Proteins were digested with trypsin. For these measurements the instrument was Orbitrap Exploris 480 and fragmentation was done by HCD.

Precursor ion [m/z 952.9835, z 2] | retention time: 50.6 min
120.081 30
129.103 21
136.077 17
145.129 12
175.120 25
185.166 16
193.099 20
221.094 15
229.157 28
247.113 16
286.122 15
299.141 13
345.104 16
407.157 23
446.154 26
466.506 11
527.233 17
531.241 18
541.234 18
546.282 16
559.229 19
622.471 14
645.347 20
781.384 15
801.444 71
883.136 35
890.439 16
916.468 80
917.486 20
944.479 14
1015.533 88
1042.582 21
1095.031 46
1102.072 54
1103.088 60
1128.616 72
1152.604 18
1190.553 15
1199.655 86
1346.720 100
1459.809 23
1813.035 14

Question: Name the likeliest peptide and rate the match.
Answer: GGDDTLFALVDGVVSFHR
Match confidence: 99%

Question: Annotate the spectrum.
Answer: {"y12": 1346.72, "y9": 1015.53, "y11": 1199.66, "y8": 916.47, "y10": 1128.62, "y7": 801.44, "Imm-F": 120.08, "b5": 446.15, "y1": 175.12, "y13": 1459.81, "y5": 645.35, "b6": 559.23, "a6": 531.24, "b6-H2O": 541.23, "b4": 345.10, "b9": 890.44, "y4": 546.28, "p-NH3^2": 944.48}

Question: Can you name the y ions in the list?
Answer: y1, y4, y5, y7, y8, y9, y10, y11, y12 and y13.

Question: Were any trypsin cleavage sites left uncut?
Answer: Missed cleavages: none.

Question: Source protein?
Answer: Large ribosomal subunit protein bL27 (rpmA, A0A1M6FIC6, Desulfofundulus thermosubterraneus), residues 54 to 71.